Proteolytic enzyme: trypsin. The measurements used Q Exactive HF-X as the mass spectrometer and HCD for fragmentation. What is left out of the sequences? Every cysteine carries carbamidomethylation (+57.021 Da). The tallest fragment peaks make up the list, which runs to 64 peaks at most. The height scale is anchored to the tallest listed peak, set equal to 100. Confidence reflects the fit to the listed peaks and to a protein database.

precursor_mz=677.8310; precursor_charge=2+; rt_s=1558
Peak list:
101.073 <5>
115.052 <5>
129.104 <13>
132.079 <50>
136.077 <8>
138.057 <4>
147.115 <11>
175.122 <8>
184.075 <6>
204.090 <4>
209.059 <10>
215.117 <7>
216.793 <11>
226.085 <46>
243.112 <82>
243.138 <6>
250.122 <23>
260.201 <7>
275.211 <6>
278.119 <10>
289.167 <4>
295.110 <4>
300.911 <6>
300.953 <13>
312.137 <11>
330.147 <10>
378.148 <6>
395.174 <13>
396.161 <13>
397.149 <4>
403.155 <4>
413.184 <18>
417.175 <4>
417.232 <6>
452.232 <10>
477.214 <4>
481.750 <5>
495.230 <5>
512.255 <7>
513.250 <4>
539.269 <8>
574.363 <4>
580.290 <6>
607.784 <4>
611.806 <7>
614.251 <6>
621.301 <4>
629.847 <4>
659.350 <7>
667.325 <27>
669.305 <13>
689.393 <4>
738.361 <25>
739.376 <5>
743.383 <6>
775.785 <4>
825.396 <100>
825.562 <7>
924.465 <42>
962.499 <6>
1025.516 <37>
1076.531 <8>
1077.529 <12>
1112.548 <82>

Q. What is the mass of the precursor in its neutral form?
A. From (m/z − 1.00728) × 2 we get 1353.647 Da.

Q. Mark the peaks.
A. y1 +R 175.122; y2 +N 289.167; y3 +Y 452.232; y4 +Q 580.290; y5 +S 667.325; y6 +A 738.361; y7 +S 825.396; y8 +V 924.465; y9 +T 1025.516; y10 +S 1112.548; b2 +NQ 243.112; b3 +S 330.147; y11-18^2 611.806; b2-17 226.085; b3-18 312.137; b4-18 413.184; b5-18 512.255; a2 215.117; internal-YN-28 250.122; internal-YN 278.119; imm Q 101.073; imm Y 136.077

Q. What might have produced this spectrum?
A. NQSTVSASQYNR (99%)